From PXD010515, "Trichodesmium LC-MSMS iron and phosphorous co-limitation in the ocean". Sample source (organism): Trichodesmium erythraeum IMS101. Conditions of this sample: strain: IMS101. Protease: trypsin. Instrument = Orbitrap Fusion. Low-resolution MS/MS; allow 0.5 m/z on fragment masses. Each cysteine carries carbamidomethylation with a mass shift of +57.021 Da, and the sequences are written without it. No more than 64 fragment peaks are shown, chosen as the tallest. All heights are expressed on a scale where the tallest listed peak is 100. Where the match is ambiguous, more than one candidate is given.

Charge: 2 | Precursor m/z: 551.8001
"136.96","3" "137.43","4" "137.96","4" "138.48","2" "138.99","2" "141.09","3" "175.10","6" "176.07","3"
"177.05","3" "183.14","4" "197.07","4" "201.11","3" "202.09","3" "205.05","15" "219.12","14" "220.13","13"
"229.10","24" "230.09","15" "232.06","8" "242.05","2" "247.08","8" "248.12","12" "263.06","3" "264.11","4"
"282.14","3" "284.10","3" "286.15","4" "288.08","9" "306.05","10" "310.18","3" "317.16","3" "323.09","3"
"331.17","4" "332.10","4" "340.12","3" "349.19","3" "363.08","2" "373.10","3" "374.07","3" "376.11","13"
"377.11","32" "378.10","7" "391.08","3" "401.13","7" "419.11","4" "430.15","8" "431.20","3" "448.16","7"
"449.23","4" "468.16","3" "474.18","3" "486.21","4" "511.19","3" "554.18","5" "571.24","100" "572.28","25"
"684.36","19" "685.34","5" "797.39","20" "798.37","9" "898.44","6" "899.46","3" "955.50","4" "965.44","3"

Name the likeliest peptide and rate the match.
M[Oxidation]GTLIPIEGR
How sure: 0.99

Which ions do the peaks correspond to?
  175.10 y1
  232.06 y2
  474.18 y4
  571.24 y5
  684.36 y6
  797.39 y7
  898.44 y8
  955.50 y9
  205.05 b2
  306.05 b3
  419.11 b4
  288.08 b3-H2O
  401.13 b4-H2O
  391.08 a4
  572.28 y5 isotope
  685.34 y6 isotope
  798.37 y7 isotope
  899.46 y8 isotope